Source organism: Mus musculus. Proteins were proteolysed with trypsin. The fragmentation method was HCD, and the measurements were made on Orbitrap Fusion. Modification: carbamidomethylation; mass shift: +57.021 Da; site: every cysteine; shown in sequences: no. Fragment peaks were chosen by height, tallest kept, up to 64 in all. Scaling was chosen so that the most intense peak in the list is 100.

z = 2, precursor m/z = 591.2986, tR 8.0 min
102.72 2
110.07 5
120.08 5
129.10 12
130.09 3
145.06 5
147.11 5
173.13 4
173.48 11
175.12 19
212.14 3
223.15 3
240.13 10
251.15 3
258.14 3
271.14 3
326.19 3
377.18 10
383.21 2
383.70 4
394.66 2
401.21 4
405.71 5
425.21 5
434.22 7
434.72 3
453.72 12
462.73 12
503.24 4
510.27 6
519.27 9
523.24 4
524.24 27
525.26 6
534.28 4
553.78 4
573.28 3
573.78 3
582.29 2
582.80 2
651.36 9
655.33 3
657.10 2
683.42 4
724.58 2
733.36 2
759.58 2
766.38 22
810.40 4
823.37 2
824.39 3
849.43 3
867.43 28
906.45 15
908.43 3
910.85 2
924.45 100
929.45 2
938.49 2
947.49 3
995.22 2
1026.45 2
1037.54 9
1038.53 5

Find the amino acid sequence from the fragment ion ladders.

The precursor at m/z 591.2986 with charge 2+ has a neutral mass of 1180.583 Da.

y ladder, read from the C-terminal end, beginning with water plus a proton (19.018):
y1 175.12: +156.10 = R
y3 377.18: +202.06 = a gap consistent with A + M, or D + S
y4 524.24: +147.06 = F
y? 766.38: +242.14 = a gap consistent with E + L/I, or K + N
y? 867.43: +101.05 = T
y? 924.45: +57.02 = G
y? 1037.54: +113.09 = L/I
From the final y ion to the full peptide (MH+): 144.05 = a gap consistent with G + S

With a proton (1.007) as the starting point, the b ladder from the N-terminus reads:
b2 145.06: +144.05 = a gap consistent with G + S
b3 258.14: +113.08 = L/I

Putting the steps together: [144.05]LGT[242.14]F[202.06]R. This is not a full sequence. Leu and Ile weigh the same, so both are written L.

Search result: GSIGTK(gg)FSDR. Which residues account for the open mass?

GS weighs 144.053, for the gap of 144.05.
K(gg) weighs 242.138, for the gap of 242.14.
SD weighs 202.059, for the gap of 202.06.
Calculated mass 1180.584 Da; observed 1180.583 Da.

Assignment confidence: 99%
Fragment assignments:
* 120.08 = imm F
* 145.06 = b2
* 175.12 = y1
* 240.13 = b3-H2O
* 258.14 = b3
* 377.18 = y3
* 383.70 = y5++
* 401.21 = internal GTK(gg)
* 425.21 = y6-H2O++
* 434.22 = y6++
* 453.72 = y7-H2O++
* 462.73 = y7++
* 510.27 = y8-H2O++
* 519.27 = y8++
* 524.24 = y4
* 553.78 = y9-H2O++
* 582.29 = parent-H2O++
* 766.38 = y5
* 849.43 = y6-H2O
* 867.43 = y6
* 906.45 = y7-H2O
* 924.45 = y7
* 1037.54 = y8